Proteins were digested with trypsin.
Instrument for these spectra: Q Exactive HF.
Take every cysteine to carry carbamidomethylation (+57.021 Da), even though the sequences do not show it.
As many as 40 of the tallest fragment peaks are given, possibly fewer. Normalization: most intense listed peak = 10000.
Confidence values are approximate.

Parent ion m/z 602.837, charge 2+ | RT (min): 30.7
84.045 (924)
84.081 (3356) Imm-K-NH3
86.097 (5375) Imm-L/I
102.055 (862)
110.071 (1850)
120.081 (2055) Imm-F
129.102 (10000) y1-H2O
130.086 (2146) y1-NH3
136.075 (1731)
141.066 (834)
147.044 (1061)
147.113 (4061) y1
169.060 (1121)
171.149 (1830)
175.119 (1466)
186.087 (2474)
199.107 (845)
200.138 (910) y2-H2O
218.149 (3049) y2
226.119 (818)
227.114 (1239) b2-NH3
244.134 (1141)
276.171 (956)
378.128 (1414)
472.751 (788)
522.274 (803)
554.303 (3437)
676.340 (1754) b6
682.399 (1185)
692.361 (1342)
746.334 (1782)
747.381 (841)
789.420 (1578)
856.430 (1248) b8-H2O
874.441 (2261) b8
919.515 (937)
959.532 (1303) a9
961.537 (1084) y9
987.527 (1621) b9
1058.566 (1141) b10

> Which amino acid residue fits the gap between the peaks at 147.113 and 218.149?
Between the peaks lies a gap of 71.036, matching alanine (A), for which the residue mass is 71.037.

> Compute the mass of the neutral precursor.
First m/z − 1.00728, then × 2: 1203.659 Da.

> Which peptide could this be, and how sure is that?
{"SRPSTFPTIAK": 0.99}

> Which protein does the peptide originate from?
Protein phosphatase methylesterase 1 (116415689, A0A7M7QTY1), residues 189 to 199.

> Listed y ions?
y1, y2 and y9.

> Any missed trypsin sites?
No missed cleavages.